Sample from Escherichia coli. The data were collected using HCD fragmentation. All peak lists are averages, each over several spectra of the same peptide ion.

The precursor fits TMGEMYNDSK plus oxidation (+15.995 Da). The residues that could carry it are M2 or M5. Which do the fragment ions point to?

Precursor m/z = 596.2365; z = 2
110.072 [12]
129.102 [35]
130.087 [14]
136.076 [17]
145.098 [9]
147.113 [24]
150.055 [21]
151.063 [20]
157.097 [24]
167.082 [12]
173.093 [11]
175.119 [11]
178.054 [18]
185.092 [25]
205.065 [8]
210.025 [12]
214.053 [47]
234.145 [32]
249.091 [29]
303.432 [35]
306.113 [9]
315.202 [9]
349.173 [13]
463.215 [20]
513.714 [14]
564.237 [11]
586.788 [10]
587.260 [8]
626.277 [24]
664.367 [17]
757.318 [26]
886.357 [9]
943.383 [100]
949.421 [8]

ion(s): b2 at 249.091, y6 at 757.318 and y8 at 943.383 | fits: M2 | does not fit: M5. The peptide is TM(ox)GEMYNDSK, with the modification on M2.

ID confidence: 99%
Matched peaks: y1 (147.113), y2 (234.145), y3 (349.173), y4 (463.215), y5 (626.277), y6 (757.318), y7 (886.357), y8 (943.383), b2 (249.091), b3 (306.113), y1-H2O (129.102), y1-NH3 (130.087), b2-CH4SO (185.092), precursor-CH4SO(2+) (564.237), int(M(ox)G) (205.065), imm Y (136.076)